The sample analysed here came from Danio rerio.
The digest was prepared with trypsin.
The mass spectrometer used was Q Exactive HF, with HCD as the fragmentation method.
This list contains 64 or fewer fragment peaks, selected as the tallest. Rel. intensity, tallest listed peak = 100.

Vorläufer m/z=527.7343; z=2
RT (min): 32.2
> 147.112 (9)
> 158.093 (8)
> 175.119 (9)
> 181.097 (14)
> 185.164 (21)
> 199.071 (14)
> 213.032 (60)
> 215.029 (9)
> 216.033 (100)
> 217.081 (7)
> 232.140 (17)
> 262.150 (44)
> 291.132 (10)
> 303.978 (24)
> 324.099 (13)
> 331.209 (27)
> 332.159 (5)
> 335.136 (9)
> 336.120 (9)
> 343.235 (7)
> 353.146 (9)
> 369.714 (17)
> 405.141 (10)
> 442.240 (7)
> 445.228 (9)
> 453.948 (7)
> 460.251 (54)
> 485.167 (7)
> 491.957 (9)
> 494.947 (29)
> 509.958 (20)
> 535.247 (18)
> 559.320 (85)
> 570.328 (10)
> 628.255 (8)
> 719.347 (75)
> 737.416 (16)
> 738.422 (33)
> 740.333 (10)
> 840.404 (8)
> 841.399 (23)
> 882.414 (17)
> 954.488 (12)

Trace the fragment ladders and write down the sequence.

Precursor record: m/z 527.7343 | charge 2+ | neutral mass 1053.454 Da.

y ladder as read from the C-terminus, with water plus a proton (19.018) as the base:
y1 175.119: +156.101 = R
y2 232.140: +57.021 = G
y3 331.209: +99.069 = V
y4 460.251: +129.042 = E
y5 559.320: +99.069 = V
y6 719.347: +160.027 = C(+57.02)
y7 882.414: +163.067 = Y
Between the last y ion and the whole peptide (MH+): 172.05 = a gap consistent with D + G

So far the sequence reads [172.05]YC(cam)VEVGR, with masses in place of the unread parts.

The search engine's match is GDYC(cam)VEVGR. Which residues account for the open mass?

GD weighs 172.048, for the gap of 172.05.
The peptide's calculated mass is 1053.455 Da.

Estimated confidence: 0.99
Fragment matches:
158.093 y1-NH3
175.119 y1
232.140 y2
331.209 y3
336.120 b3
442.240 y4-H2O
460.251 y4
559.320 y5
719.347 y6
882.414 y7